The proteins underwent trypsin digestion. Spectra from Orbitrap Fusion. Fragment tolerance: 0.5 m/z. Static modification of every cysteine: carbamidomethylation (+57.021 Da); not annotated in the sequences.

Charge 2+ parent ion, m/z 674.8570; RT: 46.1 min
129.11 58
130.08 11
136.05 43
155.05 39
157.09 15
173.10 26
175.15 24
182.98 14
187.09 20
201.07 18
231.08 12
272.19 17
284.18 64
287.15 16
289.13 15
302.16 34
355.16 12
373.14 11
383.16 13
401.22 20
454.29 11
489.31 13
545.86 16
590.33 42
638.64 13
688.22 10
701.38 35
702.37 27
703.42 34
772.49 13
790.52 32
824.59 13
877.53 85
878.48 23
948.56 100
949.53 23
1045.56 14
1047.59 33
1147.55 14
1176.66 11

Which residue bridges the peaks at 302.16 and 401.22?
Gap 99.06: valine (V), residue mass 99.07.

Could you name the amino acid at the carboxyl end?
Arginine, R.

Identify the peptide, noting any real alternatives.
ATEVASSITSLGGR, 99%

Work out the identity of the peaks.
| m/z | ion |
|---|---|
| 155.05 | b2-H2O |
| 157.09 | y1-H2O |
| 173.10 | b2 |
| 175.15 | y1 |
| 272.19 | y3-NH3 |
| 284.18 | b3-H2O |
| 289.13 | y3 |
| 302.16 | b3 |
| 373.14 | a4 |
| 383.16 | b4-H2O |
| 401.22 | b4 |
| 454.29 | b5-H2O |
| 489.31 | y5 |
| 590.33 | y6 |
| 703.42 | y7 |
| 772.49 | y8-H2O |
| 790.52 | y8 |
| 877.53 | y9 |
| 878.48 | y9 iso1 |
| 948.56 | y10 |
| 949.53 | y10 iso1 |
| 1047.59 | y11 |
| 1176.66 | y12 |

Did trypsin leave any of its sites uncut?
No, none.